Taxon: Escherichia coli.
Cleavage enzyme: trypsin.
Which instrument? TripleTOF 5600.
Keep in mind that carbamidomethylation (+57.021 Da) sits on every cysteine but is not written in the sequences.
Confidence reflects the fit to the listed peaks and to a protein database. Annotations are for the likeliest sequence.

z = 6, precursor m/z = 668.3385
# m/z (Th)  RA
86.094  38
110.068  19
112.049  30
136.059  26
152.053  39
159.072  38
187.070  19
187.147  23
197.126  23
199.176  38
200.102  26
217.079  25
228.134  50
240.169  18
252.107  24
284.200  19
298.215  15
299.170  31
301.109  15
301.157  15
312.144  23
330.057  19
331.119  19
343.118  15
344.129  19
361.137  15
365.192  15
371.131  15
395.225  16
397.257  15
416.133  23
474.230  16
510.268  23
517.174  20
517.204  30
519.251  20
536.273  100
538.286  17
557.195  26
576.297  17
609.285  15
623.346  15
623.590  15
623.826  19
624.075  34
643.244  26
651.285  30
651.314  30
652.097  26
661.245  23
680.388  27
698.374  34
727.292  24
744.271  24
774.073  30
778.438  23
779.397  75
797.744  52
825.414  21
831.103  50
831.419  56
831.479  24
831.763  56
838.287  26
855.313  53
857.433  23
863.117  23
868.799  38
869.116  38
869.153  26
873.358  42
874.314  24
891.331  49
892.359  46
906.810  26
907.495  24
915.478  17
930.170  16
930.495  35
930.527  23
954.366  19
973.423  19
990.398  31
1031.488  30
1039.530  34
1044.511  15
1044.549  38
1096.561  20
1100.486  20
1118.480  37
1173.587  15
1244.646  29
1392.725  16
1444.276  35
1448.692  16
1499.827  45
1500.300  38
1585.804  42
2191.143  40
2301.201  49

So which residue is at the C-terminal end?
Arginine (R)

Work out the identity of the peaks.
y4+ = 536.273, y6+ = 779.397, y21+++ = 831.103, b9+ = 891.331, y19-H2O+ = 2301.201, y13+ = 1585.804, y18+ = 2191.143, imm(L/I) = 86.094, y22+++ = 868.799, y8+ = 1044.549, b11+ = 1118.480, y25++ = 1444.276, y17++ = 1039.530, b10+ = 990.398, b5+ = 517.204, y5+ = 651.285, y10+ = 1244.646, b7-H2O+ = 643.244, b6-NH3+ = 557.195, b9-NH3+ = 874.314, b8-H2O+ = 744.271, y7+ = 907.495, y12+++ = 510.268, b7+ = 661.245, y14++ = 857.433, y4-NH3+ = 519.251, internal-VAL = 284.200, b2+ = 187.070, y24+++ = 930.170, internal-DTGS = 361.137, y9+ = 1173.587, internal-ALL = 298.215, b3+ = 301.109

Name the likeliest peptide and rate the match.
DANDTGSTEVQVALLTAQINHLQGHFAEHKKDHHSR - 99%

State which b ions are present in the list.
b2, b3, b5, b7, b9, b10 and b11.

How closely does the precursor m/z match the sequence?
The m/z should be 668.3346 in theory, so the error is +5.9 ppm.

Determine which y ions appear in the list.
y4, y5, y6, y7, y8, y9, y10, y12, y13, y14, y17, y18, y21, y22, y24 and y25.